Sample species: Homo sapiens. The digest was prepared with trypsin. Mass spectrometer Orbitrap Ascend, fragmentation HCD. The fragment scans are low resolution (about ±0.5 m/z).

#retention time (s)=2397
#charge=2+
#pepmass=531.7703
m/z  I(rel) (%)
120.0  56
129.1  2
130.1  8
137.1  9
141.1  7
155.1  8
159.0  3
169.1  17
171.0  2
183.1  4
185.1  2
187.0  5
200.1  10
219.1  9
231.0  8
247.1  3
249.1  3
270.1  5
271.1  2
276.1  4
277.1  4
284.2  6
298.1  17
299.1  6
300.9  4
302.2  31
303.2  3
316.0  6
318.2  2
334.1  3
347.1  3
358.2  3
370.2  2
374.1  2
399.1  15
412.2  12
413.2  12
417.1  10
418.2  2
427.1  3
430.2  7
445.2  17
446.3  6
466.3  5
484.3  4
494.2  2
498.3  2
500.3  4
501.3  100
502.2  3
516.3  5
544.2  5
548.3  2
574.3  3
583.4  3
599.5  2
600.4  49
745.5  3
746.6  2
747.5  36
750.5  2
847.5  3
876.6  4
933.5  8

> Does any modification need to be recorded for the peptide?
Yep: a heavy SILAC label on K9.

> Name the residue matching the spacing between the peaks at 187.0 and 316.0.
Spacing 129.0 -> glutamate (E), residue mass 129.0.

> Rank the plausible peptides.
EGEFVAQFK(+8) (confident, 99%)

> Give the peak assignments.
y4 (501.3); F immonium (120.0); y5 (600.4); y6 (747.5); y2 (302.2); b4-H2O (445.2); b3-H2O (298.1); b2-H2O (169.1); y3-NH3 (413.2); y3-H2O (412.2); y1-H2O (137.1); y1 (155.1); y8 (933.5); y3 (430.2); b3 (316.0); y2-H2O (284.2); b4-H2O+i (446.3); b5-H2O (544.2); b2 (187.0); y7 (876.6); y4-NH3 (484.3); y4+i (502.2); a2 (159.0); y5-NH3 (583.4)

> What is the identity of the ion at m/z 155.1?
The ion y1 accounts for m/z 155.1: the last residue (K), charge 1+.

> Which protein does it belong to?
Proliferation-associated protein 2G4 (PA2G4, Q9UQ80), residues 312 to 320.

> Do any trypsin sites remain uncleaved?
No missed cleavages.

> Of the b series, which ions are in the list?
b2 and b3.